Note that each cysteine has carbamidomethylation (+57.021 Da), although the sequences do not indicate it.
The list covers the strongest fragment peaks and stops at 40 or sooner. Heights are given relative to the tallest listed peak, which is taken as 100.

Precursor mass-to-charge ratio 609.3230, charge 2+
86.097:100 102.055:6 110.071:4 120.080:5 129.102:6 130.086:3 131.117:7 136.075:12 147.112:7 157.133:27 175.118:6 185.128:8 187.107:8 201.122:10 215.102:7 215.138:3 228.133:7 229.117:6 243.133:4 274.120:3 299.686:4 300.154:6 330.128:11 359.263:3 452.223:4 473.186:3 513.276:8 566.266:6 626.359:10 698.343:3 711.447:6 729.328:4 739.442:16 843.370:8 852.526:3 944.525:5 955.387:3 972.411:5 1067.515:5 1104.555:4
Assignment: ICDDELILVK 0.90
Chemical formula: C53H92N12O18S
Calculated mass: 1216.6373 Da
Explained intensity: 40%
Bonds covered: 4 of 9
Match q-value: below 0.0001
Protein match: T-complex protein 1 subunit alpha (TCP1, A0A671UZ95)
Taxon: Sparus aurata
Neutral mass: 1216.631 Da
Stretches of unproven order: D3-I7, L8-V9
Matched peaks: 147.112 [y1 +K], 359.263 [y3 +LV], 944.525 [y8], 1104.555 [y9 +C], 274.120 [b2 +IC], 129.102 [y1-H2O], 130.086 [y1-NH3], 473.186 [internal DDEL], 86.097 [immonium L/I], 102.055 [immonium E]

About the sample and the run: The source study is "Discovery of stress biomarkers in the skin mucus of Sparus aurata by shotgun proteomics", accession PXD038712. Source organism: Sparus aurata. Conditions of this sample: material: skin mucus; treatment: hypoxia. Peptides were produced with trypsin as the protease. The instrument used was Q Exactive.